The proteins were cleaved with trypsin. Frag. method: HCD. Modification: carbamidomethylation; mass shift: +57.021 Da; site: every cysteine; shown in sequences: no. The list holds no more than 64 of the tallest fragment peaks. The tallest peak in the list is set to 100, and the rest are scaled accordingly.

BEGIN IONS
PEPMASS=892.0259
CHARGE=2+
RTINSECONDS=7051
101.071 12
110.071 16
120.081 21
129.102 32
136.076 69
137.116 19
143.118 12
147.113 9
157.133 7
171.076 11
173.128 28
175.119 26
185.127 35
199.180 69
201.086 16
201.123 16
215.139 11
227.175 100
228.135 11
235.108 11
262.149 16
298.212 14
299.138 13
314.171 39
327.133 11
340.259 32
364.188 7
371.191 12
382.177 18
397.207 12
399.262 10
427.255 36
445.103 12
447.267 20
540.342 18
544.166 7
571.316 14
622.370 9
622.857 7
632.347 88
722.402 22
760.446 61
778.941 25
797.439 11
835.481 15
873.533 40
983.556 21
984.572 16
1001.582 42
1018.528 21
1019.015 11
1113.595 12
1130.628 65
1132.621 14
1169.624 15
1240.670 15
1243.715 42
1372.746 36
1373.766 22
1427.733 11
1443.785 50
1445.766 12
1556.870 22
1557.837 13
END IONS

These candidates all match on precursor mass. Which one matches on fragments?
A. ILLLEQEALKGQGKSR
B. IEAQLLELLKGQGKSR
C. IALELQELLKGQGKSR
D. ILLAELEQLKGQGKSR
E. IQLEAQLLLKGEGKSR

Answer: D
Matched b and y ions: 13 for A, 9 for B, 14 for C, 18 for D and 4 for E.

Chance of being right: 99%
Fragment matches: 227.175: b2; 632.347: y6; 199.180: a2; 1130.628: y10; 760.446: y7; 1443.785: y13; 1243.715: y11; 1001.582: y9; 873.533: y8; 314.171: LAE internal; 427.255: LLAE internal; 1372.746: y12; 185.127: LA internal; 340.259: b3; 175.119: y1; 778.941: y14^2; 722.402: y13^2; 1556.870: y14; 447.267: y4; 540.342: b5; 201.086: AE internal; 984.572: y9-17; 262.149: y2; 835.481: y15^2; 298.212: LLA internal; 1113.595: y10-17; 371.191: LEQ internal; 101.071: immonium Q; 157.133: LA-28 internal